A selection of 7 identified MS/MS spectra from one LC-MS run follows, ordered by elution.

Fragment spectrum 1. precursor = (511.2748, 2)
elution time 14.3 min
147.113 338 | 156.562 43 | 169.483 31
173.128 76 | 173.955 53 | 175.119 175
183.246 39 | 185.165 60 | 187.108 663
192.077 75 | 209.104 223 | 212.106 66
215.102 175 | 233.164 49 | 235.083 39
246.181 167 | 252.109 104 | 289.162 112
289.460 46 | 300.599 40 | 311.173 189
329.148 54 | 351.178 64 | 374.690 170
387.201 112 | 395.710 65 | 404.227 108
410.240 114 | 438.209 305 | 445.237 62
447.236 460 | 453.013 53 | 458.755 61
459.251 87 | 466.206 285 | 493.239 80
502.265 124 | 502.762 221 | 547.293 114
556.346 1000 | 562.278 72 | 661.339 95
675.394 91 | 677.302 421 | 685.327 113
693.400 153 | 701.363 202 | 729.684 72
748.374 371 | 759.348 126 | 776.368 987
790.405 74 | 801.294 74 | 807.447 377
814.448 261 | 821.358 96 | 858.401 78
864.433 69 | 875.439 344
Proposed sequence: DVNHPNVVK
Confidence: confident, 99%
Error: -0.2 ppm
Backbone bonds with an ion: 6 of 8
Residues the ladder does not order: D1-V2, P5-N6
Peak identities:
147.113 338 (y1) | 156.562 43 (none) | 169.483 31 (none)
173.128 76 (none) | 173.955 53 (none) | 175.119 175 (none)
183.246 39 (none) | 185.165 60 (none) | 187.108 663 (a2)
192.077 75 (none) | 209.104 223 (none) | 212.106 66 (none)
215.102 175 (b2) | 233.164 49 (none) | 235.083 39 (none)
246.181 167 (y2) | 252.109 104 (internal NH) | 289.162 112 (none)
289.460 46 (none) | 300.599 40 (none) | 311.173 189 (internal PNV)
329.148 54 (b3) | 351.178 64 (internal VNH) | 374.690 170 (none)
387.201 112 (none) | 395.710 65 (y7-NH3++) | 404.227 108 (y7++)
410.240 114 (internal PNVV) | 438.209 305 (a4) | 445.237 62 (none)
447.236 460 (none) | 453.013 53 (none) | 458.755 61 (none)
459.251 87 (none) | 466.206 285 (b4) | 493.239 80 (none)
502.265 124 (precursor-H2O++) | 502.762 221 (precursor-NH3++) | 547.293 114 (none)
556.346 1000 (y5) | 562.278 72 (none) | 661.339 95 (none)
675.394 91 (none) | 677.302 421 (b6) | 685.327 113 (none)
693.400 153 (y6) | 701.363 202 (none) | 729.684 72 (none)
748.374 371 (a7) | 759.348 126 (b7-NH3) | 776.368 987 (b7)
790.405 74 (none) | 801.294 74 (none) | 807.447 377 (y7)
814.448 261 (none) | 821.358 96 (none) | 858.401 78 (none)
864.433 69 (none) | 875.439 344 (b8)

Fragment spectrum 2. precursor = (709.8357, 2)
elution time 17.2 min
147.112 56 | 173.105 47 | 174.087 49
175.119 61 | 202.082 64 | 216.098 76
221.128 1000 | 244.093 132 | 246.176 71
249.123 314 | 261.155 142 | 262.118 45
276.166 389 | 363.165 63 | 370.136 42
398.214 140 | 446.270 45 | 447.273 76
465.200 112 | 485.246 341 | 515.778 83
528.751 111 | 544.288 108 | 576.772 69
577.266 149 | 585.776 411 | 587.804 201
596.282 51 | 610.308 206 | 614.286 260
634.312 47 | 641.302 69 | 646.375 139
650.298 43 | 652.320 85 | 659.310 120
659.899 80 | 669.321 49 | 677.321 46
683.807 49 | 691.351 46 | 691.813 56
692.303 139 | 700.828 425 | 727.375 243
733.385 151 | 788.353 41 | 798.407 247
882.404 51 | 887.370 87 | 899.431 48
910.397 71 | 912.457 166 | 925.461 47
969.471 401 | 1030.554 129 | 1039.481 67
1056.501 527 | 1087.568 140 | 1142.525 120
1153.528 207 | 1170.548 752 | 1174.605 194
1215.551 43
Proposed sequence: TFNSGNALESHNK
Confidence: confident, 99%
Error: -1.2 ppm
Backbone bonds with an ion: 12 of 12
Residues the ladder does not order: none
Peak identities:
147.112 56 (y1) | 173.105 47 (none) | 174.087 49 (internal NS-CO)
175.119 61 (none) | 202.082 64 (internal NS) | 216.098 76 (none)
221.128 1000 (a2) | 244.093 132 (none) | 246.176 71 (none)
249.123 314 (b2) | 261.155 142 (y2) | 262.118 45 (internal FN)
276.166 389 (none) | 363.165 63 (b3) | 370.136 42 (none)
398.214 140 (y3) | 446.270 45 (none) | 447.273 76 (none)
465.200 112 (none) | 485.246 341 (y4) | 515.778 83 (none)
528.751 111 (y10++) | 544.288 108 (none) | 576.772 69 (y11-H2O++)
577.266 149 (y11-NH3++) | 585.776 411 (y11++) | 587.804 201 (none)
596.282 51 (y5-H2O) | 610.308 206 (none) | 614.286 260 (y5)
634.312 47 (none) | 641.302 69 (none) | 646.375 139 (none)
650.298 43 (none) | 652.320 85 (none) | 659.310 120 (y12++)
659.899 80 (none) | 669.321 49 (none) | 677.321 46 (none)
683.807 49 (none) | 691.351 46 (none) | 691.813 56 (none)
692.303 139 (b7) | 700.828 425 (precursor-H2O++) | 727.375 243 (y6)
733.385 151 (none) | 788.353 41 (b8-NH3) | 798.407 247 (y7)
882.404 51 (none) | 887.370 87 (none) | 899.431 48 (none)
910.397 71 (none) | 912.457 166 (y8) | 925.461 47 (none)
969.471 401 (y9) | 1030.554 129 (none) | 1039.481 67 (y10-NH3)
1056.501 527 (y10) | 1087.568 140 (none) | 1142.525 120 (none)
1153.528 207 (y11-NH3) | 1170.548 752 (y11) | 1174.605 194 (none)
1215.551 43 (none)
Apparently also in the isolation window: NESGPSIVDKDTR/2 at m/z 709.35, with y1 175.119, b2 244.093, y2 276.166, y5 634.312, y6 733.385, y9 1030.554, y10 1087.568, b11 1142.525, y11 1174.605

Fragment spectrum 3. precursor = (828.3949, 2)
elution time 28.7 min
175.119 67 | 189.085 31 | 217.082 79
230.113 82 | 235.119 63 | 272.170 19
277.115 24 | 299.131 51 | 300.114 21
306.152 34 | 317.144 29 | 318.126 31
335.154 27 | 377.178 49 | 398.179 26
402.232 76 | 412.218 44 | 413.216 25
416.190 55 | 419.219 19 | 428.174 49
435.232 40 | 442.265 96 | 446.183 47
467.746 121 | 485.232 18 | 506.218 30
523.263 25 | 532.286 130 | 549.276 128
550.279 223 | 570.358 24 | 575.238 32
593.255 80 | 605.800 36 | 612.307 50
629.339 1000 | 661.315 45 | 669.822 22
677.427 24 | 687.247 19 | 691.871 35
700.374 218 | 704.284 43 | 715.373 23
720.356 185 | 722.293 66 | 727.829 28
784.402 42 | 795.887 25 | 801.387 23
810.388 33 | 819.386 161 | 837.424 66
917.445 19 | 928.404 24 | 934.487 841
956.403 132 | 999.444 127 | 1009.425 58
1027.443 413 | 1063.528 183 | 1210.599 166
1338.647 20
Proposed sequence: SETQFEPHAPPPYR
Confidence: confident, 99%
Error: +0.8 ppm
Backbone bonds with an ion: 11 of 13
Residues the ladder does not order: S1-E2, P12-Y13
Peak identities:
175.119 67 (y1) | 189.085 31 (a2) | 217.082 79 (b2)
230.113 82 (internal TQ) | 235.119 63 (internal PH) | 272.170 19 (none)
277.115 24 (internal FE) | 299.131 51 (none) | 300.114 21 (b3-H2O)
306.152 34 (internal PHA) | 317.144 29 (none) | 318.126 31 (b3)
335.154 27 (none) | 377.178 49 (internal TQF) | 398.179 26 (none)
402.232 76 (none) | 412.218 44 (none) | 413.216 25 (none)
416.190 55 (none) | 419.219 19 (y7++) | 428.174 49 (b4-H2O)
435.232 40 (y3) | 442.265 96 (none) | 446.183 47 (b4)
467.746 121 (y8++) | 485.232 18 (none) | 506.218 30 (none)
523.263 25 (y9-H2O++) | 532.286 130 (y4) | 549.276 128 (none)
550.279 223 (none) | 570.358 24 (none) | 575.238 32 (b5-H2O)
593.255 80 (b5) | 605.800 36 (y10++) | 612.307 50 (y5-NH3)
629.339 1000 (y5) | 661.315 45 (y11-NH3++) | 669.822 22 (y11++)
677.427 24 (none) | 687.247 19 (none) | 691.871 35 (none)
700.374 218 (y6) | 704.284 43 (b6-H2O) | 715.373 23 (none)
720.356 185 (y12++) | 722.293 66 (b6) | 727.829 28 (none)
784.402 42 (none) | 795.887 25 (none) | 801.387 23 (none)
810.388 33 (none) | 819.386 161 (precursor-H2O++) | 837.424 66 (y7)
917.445 19 (y8-NH3) | 928.404 24 (none) | 934.487 841 (y8)
956.403 132 (b8) | 999.444 127 (a9) | 1009.425 58 (b9-H2O)
1027.443 413 (b9) | 1063.528 183 (y9) | 1210.599 166 (y10)
1338.647 20 (y11)

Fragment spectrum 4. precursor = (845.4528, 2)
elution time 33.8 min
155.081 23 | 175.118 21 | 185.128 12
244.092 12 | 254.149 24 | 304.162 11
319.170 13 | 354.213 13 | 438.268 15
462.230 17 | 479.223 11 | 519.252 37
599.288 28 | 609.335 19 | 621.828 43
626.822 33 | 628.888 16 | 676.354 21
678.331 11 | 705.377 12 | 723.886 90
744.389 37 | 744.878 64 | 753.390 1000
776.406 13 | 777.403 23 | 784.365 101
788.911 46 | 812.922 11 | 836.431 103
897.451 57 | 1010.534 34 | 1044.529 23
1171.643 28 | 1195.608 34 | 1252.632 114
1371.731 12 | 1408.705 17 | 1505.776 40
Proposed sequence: IAPGVGANLLGQHSAER
Confidence: confident, 99%
Error: -2.8 ppm
Backbone bonds with an ion: 12 of 16
Residues the ladder does not order: P3-G4, A7-N8, G11-Q12, S14-A15
Peak identities:
155.081 23 (internal PG) | 175.118 21 (y1) | 185.128 12 (b2)
244.092 12 (none) | 254.149 24 (internal PGV) | 304.162 11 (y2)
319.170 13 (none) | 354.213 13 (none) | 438.268 15 (b5)
462.230 17 (y4) | 479.223 11 (none) | 519.252 37 (none)
599.288 28 (y5) | 609.335 19 (none) | 621.828 43 (none)
626.822 33 (y12++) | 628.888 16 (none) | 676.354 21 (y13++)
678.331 11 (none) | 705.377 12 (none) | 723.886 90 (none)
744.389 37 (y15-H2O++) | 744.878 64 (y15-NH3++) | 753.390 1000 (y15++)
776.406 13 (none) | 777.403 23 (none) | 784.365 101 (y7)
788.911 46 (y16++) | 812.922 11 (none) | 836.431 103 (none)
897.451 57 (y8) | 1010.534 34 (y9) | 1044.529 23 (none)
1171.643 28 (none) | 1195.608 34 (y11) | 1252.632 114 (y12)
1371.731 12 (none) | 1408.705 17 (none) | 1505.776 40 (y15)

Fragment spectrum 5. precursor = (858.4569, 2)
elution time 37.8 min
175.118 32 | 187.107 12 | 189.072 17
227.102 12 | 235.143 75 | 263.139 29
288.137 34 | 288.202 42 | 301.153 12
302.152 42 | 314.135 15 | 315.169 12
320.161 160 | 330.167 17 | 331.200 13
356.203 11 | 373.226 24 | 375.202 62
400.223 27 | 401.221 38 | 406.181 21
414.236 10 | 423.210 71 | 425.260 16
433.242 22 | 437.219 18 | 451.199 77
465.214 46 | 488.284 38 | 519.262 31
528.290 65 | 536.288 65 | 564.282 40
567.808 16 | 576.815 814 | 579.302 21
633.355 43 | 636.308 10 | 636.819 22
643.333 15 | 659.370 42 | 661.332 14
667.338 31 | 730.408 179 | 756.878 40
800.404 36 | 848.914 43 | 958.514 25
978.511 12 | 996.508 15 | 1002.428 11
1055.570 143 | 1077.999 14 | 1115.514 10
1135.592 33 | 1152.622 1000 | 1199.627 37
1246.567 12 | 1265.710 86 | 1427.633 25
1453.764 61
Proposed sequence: YVGMLPPLDAPHHLR
Confidence: confident, 99%
Error: +0.9 ppm
Backbone bonds with an ion: 11 of 14
Residues the ladder does not order: Y1-V2, L8-D9, P11-H12
Peak identities:
175.118 32 (y1) | 187.107 12 (none) | 189.072 17 (none)
227.102 12 (none) | 235.143 75 (a2) | 263.139 29 (b2)
288.137 34 (internal VGM) | 288.202 42 (y2) | 301.153 12 (none)
302.152 42 (b3-H2O) | 314.135 15 (none) | 315.169 12 (none)
320.161 160 (b3) | 330.167 17 (none) | 331.200 13 (none)
356.203 11 (none) | 373.226 24 (none) | 375.202 62 (none)
400.223 27 (none) | 401.221 38 (internal VGML) | 406.181 21 (none)
414.236 10 (none) | 423.210 71 (none) | 425.260 16 (y3)
433.242 22 (none) | 437.219 18 (none) | 451.199 77 (b4)
465.214 46 (none) | 488.284 38 (none) | 519.262 31 (none)
528.290 65 (y9++) | 536.288 65 (a5) | 564.282 40 (b5)
567.808 16 (y10-H2O++) | 576.815 814 (y10++) | 579.302 21 (none)
633.355 43 (y11++) | 636.308 10 (none) | 636.819 22 (none)
643.333 15 (none) | 659.370 42 (y5) | 661.332 14 (b6)
667.338 31 (none) | 730.408 179 (y6) | 756.878 40 (none)
800.404 36 (none) | 848.914 43 (none) | 958.514 25 (y8)
978.511 12 (none) | 996.508 15 (none) | 1002.428 11 (none)
1055.570 143 (y9) | 1077.999 14 (none) | 1115.514 10 (none)
1135.592 33 (y10-NH3) | 1152.622 1000 (y10) | 1199.627 37 (none)
1246.567 12 (none) | 1265.710 86 (y11) | 1427.633 25 (none)
1453.764 61 (y13)

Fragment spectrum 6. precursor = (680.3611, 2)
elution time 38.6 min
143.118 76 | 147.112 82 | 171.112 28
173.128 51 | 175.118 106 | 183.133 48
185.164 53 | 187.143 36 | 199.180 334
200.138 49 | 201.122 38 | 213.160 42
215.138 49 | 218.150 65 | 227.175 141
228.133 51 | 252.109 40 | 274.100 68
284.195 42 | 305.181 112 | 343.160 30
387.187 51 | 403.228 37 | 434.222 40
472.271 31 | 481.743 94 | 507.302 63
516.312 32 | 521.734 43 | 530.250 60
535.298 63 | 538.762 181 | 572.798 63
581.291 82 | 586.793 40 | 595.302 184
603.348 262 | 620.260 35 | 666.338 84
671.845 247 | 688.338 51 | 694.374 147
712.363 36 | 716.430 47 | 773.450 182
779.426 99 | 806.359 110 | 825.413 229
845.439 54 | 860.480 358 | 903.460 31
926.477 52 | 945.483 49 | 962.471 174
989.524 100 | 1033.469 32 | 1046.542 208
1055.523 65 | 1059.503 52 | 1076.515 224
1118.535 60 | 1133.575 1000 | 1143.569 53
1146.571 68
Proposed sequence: GLINHMLFESAK
Confidence: confident, 99%
Error: +4.4 ppm
Backbone bonds with an ion: 10 of 11
Residues the ladder does not order: G1-L2
Peak identities:
143.118 76 (a2) | 147.112 82 (y1) | 171.112 28 (b2)
173.128 51 (none) | 175.118 106 (none) | 183.133 48 (none)
185.164 53 (none) | 187.143 36 (none) | 199.180 334 (none)
200.138 49 (y2-H2O) | 201.122 38 (y2-NH3) | 213.160 42 (none)
215.138 49 (none) | 218.150 65 (y2) | 227.175 141 (none)
228.133 51 (none) | 252.109 40 (none) | 274.100 68 (none)
284.195 42 (b3) | 305.181 112 (y3) | 343.160 30 (none)
387.187 51 (none) | 403.228 37 (none) | 434.222 40 (y4)
472.271 31 (none) | 481.743 94 (y8++) | 507.302 63 (a5)
516.312 32 (none) | 521.734 43 (none) | 530.250 60 (y9-NH3++)
535.298 63 (b5) | 538.762 181 (y9++) | 572.798 63 (none)
581.291 82 (y5) | 586.793 40 (y10-NH3++) | 595.302 184 (y10++)
603.348 262 (none) | 620.260 35 (none) | 666.338 84 (b6)
671.845 247 (precursor-NH3++) | 688.338 51 (none) | 694.374 147 (y6)
712.363 36 (none) | 716.430 47 (none) | 773.450 182 (none)
779.426 99 (b7) | 806.359 110 (none) | 825.413 229 (y7)
845.439 54 (none) | 860.480 358 (none) | 903.460 31 (none)
926.477 52 (none) | 945.483 49 (none) | 962.471 174 (y8)
989.524 100 (none) | 1033.469 32 (none) | 1046.542 208 (none)
1055.523 65 (b9) | 1059.503 52 (none) | 1076.515 224 (y9)
1118.535 60 (none) | 1133.575 1000 (none) | 1143.569 53 (none)
1146.571 68 (none)

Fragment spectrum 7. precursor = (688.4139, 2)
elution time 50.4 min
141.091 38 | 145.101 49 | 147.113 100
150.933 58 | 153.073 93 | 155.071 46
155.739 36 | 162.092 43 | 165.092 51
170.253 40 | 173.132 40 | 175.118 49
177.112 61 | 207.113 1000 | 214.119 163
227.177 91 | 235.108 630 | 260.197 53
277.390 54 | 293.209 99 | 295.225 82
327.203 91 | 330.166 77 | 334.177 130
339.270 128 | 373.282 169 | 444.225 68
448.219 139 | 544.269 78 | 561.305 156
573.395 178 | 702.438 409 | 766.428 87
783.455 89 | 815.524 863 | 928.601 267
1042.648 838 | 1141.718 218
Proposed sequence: SFVNLIESLLIK
Confidence: confident, 99%
Error: +0.7 ppm
Backbone bonds with an ion: 9 of 11
Residues the ladder does not order: S1-F2, S8-L9
Peak identities:
141.091 38 (none) | 145.101 49 (none) | 147.113 100 (y1)
150.933 58 (none) | 153.073 93 (none) | 155.071 46 (none)
155.739 36 (none) | 162.092 43 (none) | 165.092 51 (none)
170.253 40 (none) | 173.132 40 (none) | 175.118 49 (none)
177.112 61 (none) | 207.113 1000 (a2) | 214.119 163 (internal VN)
227.177 91 (internal LI) | 235.108 630 (b2) | 260.197 53 (y2)
277.390 54 (none) | 293.209 99 (none) | 295.225 82 (none)
327.203 91 (internal VNL) | 330.166 77 (internal IES) | 334.177 130 (b3)
339.270 128 (none) | 373.282 169 (y3) | 444.225 68 (none)
448.219 139 (b4) | 544.269 78 (b5-NH3) | 561.305 156 (b5)
573.395 178 (y5) | 702.438 409 (y6) | 766.428 87 (none)
783.455 89 (none) | 815.524 863 (y7) | 928.601 267 (y8)
1042.648 838 (y9) | 1141.718 218 (y10)

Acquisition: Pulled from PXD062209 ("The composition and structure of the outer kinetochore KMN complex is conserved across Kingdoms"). Sample origin: Arabidopsis thaliana. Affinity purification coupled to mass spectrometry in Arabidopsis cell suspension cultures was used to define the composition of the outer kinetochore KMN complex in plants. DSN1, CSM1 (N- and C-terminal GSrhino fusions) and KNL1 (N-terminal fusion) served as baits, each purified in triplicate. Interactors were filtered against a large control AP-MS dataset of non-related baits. Recorded for this sample: material: cell suspension culture; extract: GSrhino affinity purification, on-bead digest. The proteins were cleaved with trypsin. Which instrument? Q Exactive.